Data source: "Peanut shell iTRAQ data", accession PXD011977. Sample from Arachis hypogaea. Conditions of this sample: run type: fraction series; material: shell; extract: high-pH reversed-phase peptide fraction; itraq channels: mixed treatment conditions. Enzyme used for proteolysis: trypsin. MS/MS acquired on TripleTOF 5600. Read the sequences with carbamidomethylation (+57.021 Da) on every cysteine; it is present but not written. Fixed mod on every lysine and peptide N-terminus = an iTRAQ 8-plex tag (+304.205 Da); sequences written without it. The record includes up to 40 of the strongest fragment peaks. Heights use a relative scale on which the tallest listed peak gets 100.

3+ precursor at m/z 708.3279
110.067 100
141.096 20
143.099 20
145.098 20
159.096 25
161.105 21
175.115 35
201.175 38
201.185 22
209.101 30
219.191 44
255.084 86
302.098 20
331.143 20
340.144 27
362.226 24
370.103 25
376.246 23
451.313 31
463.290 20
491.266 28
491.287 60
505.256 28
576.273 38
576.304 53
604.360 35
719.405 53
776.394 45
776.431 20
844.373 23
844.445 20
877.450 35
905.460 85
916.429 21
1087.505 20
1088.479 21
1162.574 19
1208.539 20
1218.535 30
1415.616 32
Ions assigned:
* 505.256 = y4
* 1218.535 = y11
* 604.360 = b3
* 776.394 = b5
* 905.460 = b6
* 1208.539 = b9
* 463.290 = a2
Possible peptides:
1) GELDGEMGDAHMAMQAR - 90%
Modifications: only the fixed ones
Chemical formula: C78[13C]7H139N26[15N]O30S3
Precursor error: +3.3 ppm
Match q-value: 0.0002
Order not shown by the fragments: G1-L3, D4-G5, M7-D9, A10-A13, M14-R17